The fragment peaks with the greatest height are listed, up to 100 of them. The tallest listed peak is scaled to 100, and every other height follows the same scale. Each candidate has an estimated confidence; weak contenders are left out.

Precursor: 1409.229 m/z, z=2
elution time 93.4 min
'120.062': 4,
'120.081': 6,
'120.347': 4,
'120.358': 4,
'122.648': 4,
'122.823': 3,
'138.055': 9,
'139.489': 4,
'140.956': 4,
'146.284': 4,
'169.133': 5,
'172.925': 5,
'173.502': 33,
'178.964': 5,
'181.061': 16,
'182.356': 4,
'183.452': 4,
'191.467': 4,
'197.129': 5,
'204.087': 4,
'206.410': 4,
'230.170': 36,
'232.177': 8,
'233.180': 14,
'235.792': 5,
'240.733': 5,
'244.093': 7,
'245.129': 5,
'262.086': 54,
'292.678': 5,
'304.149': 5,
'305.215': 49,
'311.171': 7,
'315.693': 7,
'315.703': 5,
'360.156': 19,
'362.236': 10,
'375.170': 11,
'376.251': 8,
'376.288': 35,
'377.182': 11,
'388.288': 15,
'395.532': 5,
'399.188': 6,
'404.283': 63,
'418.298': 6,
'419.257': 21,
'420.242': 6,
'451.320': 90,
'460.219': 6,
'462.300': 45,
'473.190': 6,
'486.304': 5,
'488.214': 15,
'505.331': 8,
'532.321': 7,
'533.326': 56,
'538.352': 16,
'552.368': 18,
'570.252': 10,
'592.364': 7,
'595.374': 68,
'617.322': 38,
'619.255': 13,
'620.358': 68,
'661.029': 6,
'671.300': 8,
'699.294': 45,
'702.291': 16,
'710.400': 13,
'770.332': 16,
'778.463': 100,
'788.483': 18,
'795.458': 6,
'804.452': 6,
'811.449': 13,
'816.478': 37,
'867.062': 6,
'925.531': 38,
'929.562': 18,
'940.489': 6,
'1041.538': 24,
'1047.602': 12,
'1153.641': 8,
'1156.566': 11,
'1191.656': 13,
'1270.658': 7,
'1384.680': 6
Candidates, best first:
1. [+304.2071]-VESPVIFDLEDLDTETDGSK[+304.2071]	high, 99%
Calculated mass: 2816.4464 Da
Explained intensity: 43%
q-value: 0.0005
Explained peaks:
451.32 → y1
538.35 → y2
595.37 → y3
710.40 → y4
811.45 → y5
940.49 → y6
1041.54 → y7
1156.57 → y8
1384.68 → y10
404.28 → b1
533.33 → b2
620.36 → b3
816.48 → b5
929.56 → b6
1191.66 → b8
376.29 → a1
505.33 → a2
592.36 → a3
788.48 → a5
473.19 → int DLED
120.08 → Imm-F
305.22 → intact tag

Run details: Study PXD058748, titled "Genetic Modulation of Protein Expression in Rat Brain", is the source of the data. The biological material was derived from Rattus norvegicus. The digesting enzyme was trypsin. MS instrument: Orbitrap Fusion | fragmentation: HCD.